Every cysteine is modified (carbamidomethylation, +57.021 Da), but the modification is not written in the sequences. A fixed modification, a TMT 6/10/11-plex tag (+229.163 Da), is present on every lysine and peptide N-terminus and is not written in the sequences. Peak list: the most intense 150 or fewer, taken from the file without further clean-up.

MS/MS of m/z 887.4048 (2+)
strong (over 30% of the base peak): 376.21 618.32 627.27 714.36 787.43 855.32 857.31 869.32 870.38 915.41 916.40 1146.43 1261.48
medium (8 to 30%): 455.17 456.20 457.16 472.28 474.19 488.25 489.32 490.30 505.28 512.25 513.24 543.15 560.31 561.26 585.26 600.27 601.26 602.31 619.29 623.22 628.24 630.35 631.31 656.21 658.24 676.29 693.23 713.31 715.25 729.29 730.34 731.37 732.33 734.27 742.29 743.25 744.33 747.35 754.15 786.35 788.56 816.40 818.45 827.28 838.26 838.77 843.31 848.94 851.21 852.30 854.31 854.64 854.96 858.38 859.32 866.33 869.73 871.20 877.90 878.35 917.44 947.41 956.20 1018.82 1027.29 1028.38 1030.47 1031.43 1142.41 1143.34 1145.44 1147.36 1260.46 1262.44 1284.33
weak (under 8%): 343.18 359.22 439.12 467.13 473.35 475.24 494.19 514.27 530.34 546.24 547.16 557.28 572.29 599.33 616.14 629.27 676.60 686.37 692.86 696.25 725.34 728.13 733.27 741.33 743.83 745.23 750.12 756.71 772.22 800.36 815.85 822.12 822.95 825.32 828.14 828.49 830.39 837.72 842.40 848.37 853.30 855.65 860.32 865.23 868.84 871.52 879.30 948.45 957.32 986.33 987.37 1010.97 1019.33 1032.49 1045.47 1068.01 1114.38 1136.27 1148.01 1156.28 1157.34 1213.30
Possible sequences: {"MNRLDQCYCER": 0.90}
PTMs: only the fixed ones | Precursor mass error: -0.5 ppm | Explained intensity: 8% | Cleavages seen: 5 of 10 | Residues whose order the peaks leave open: M1-R3, Y8-R11
Marked peaks: y4 = 627.27, y5 = 787.43, y6 = 915.41, y7 = 1030.47, y8 = 1143.34, precursor-H2O^2 = 878.35, y5 M+1 = 788.56

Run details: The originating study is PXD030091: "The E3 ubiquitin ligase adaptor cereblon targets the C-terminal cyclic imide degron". Species in the dataset: Homo sapiens and Bos taurus. Sample details: strain: HEK293T; material: cells. The digest was prepared with trypsin. How were the spectra acquired? On Orbitrap Fusion Lumos, using CID. Expect fragment mass errors of up to 0.5 m/z.